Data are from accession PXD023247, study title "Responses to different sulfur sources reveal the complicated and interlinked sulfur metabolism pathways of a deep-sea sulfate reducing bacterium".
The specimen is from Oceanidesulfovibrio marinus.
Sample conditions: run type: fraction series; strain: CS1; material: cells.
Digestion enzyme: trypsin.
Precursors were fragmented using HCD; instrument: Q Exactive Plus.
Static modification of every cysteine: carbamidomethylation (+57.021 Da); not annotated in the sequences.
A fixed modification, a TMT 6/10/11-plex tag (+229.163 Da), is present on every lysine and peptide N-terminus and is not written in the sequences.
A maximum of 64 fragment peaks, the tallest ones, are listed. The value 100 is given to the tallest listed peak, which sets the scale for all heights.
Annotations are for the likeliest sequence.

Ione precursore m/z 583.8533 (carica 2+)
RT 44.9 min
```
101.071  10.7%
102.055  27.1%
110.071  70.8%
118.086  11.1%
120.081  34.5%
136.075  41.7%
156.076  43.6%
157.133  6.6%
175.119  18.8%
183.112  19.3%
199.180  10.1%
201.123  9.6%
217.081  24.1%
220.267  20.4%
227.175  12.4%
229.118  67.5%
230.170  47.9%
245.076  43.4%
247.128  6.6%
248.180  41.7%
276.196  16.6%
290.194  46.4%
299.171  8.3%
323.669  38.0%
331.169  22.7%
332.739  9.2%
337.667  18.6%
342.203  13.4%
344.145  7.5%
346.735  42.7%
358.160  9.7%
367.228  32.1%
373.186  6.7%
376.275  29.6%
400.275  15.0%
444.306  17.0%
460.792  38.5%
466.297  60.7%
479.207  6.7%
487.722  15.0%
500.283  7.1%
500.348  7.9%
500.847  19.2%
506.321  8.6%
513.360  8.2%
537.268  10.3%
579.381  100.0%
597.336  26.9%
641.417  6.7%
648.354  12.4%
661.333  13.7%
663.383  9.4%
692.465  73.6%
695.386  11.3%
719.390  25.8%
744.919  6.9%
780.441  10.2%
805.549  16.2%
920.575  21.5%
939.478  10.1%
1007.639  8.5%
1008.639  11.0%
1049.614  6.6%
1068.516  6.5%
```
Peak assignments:
102.055 Imm-E
110.071 Imm-H
118.086 y1+
229.118 y2-H2O+
230.170 whole tag
247.128 y2+
342.203 internal-LLD
344.145 y3-H2O+
346.735 b4++
358.160 internal-LDE
367.228 b1+
460.792 b6++
466.297 b2+
579.381 b3+
692.465 b4+
805.549 b5+
920.575 b6+
1049.614 b7+
Top candidate: HVLLLDEV [near certain, 99%]
Precursor error: +0.9 ppm; Intensity explained: 45%; Bond coverage: 7 of 7; Protein: Lactate utilization protein (DQK91_10510, A0A6P1ZIQ6); Protein positions: 202-209; Species: Oceanidesulfovibrio marinus; Precursor neutral mass: 1165.692 Da; Order not shown by the fragments: none